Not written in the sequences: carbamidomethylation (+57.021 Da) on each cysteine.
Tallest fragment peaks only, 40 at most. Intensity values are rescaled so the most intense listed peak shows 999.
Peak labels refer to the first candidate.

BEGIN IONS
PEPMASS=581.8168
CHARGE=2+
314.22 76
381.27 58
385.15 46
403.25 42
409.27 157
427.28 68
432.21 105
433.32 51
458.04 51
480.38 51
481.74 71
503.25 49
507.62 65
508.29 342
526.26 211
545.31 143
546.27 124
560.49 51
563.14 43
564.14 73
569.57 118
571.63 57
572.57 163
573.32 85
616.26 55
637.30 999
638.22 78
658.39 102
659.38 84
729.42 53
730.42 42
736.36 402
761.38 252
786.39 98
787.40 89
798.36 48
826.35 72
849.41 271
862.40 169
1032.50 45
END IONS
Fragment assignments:
314.22,b3
409.27,b4-H2O
427.28,b4
481.74,y8(2+)
508.29,b5-H2O
526.26,b5
572.57,parent-H2O(2+)
637.30,y5
638.22,y5 iso1
736.36,y6
786.39,b7
849.41,y7
Candidate: EAIIVPYMAR
Confidence: firm, 99%
Mods: none
Theoretical neutral mass: 1161.6216 Da
Precursor error: -2.2 ppm
Protein: Ankyrin-2 (CGI_10019530, K1Q086)
Organism: Magallana gigas
Neutral mass: 1161.619 Da
Stretches of unproven order: E1-A2, P6-Y7, M8-R10

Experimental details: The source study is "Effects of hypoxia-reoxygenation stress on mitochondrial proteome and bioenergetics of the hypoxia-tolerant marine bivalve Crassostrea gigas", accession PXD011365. The sample was sourced from Magallana gigas. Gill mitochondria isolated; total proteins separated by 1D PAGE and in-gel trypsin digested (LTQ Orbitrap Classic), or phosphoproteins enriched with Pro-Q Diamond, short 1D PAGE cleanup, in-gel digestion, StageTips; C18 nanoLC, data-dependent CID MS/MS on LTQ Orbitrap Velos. The sample: material: gill mitochondria; extract: phosphoprotein-enriched mitochondrial proteins. Protease used: trypsin. MS2 resolution: low (0.5 m/z tolerance).